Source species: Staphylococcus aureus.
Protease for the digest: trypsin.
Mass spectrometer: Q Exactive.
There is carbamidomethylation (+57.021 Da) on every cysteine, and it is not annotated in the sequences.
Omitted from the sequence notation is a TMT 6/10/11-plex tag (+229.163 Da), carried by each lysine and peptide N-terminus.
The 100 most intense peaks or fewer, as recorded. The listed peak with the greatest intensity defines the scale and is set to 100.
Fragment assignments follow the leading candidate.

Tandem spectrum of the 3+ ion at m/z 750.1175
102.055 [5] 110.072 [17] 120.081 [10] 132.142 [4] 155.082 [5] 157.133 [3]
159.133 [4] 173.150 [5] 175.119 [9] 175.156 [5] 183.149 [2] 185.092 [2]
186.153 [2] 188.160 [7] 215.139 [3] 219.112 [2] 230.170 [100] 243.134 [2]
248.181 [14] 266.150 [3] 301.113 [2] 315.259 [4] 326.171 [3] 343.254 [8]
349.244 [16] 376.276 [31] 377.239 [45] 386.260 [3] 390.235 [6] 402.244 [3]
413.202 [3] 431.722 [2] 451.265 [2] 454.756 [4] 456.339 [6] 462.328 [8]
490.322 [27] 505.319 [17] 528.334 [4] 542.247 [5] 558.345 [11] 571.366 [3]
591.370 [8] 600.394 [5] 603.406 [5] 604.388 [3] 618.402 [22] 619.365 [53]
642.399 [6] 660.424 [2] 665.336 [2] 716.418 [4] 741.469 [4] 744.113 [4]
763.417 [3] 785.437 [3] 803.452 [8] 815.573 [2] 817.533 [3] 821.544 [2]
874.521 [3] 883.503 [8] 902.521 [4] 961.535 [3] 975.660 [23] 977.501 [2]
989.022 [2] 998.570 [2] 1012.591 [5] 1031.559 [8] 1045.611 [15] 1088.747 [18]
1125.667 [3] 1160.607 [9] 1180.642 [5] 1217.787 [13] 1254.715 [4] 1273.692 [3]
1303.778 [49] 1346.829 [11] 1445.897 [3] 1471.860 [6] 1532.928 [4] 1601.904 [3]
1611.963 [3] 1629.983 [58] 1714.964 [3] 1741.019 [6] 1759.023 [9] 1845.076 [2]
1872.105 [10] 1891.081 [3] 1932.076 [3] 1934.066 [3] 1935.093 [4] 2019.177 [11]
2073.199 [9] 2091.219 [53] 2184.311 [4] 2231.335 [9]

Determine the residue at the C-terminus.
K (lysine).

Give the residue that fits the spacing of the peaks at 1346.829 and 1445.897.
The gap is 99.068, which matches valine (V), residue mass 99.068.

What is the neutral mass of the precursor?
The neutral mass is 2247.331 Da, from (m/z − 1.00728) × 3.

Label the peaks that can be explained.
* 376.276 = y(1)+ +K
* 505.319 = y(2)+ +E
* 618.402 = y(3)+ +L
* 975.660 = y(4)+ +K
* 1088.747 = y(5)+ +I
* 1217.787 = y(6)+ +E
* 1346.829 = y(7)+ +E
* 1445.897 = y(8)+ +V
* 1532.928 = y(9)+ +S
* 1629.983 = y(10)+ +P
* 1759.023 = y(11)+ +E
* 1872.105 = y(12)+ +I
* 377.239 = b(1)+ +F
* 490.322 = b(2)+ +I
* 619.365 = b(3)+ +E
* 716.418 = b(4)+ +P
* 803.452 = b(5)+ +S
* 902.521 = b(6)+ +V
* 1031.559 = b(7)+ +E
* 1160.607 = b(8)+ +E
* 1273.692 = b(9)+ +I
* 600.394 = y(3)-H2O+
* 1611.963 = y(10)-H2O+
* 1741.019 = y(11)-H2O+
* 785.437 = b(5)-H2O+
* 349.244 = a(1)+
* 462.328 = a(2)+
* 591.370 = a(3)+
* 874.521 = a(6)+
* 744.113 = p-H2O+++
* 185.092 = int(PS)
* 215.139 = int(IE-CO)
* 243.134 = int(IE)
* 413.202 = int(EPSV)
* 542.247 = int(PSVEE)
* 102.055 = immonium E
* 120.081 = immonium F
* 230.170 = cleaved tag

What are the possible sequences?
FIEPSVEEIKLEK - 99%

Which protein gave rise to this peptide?
Phosphoribosylformylglycinamidine synthase subunit PurL (purL, P65900), residues 4 to 16.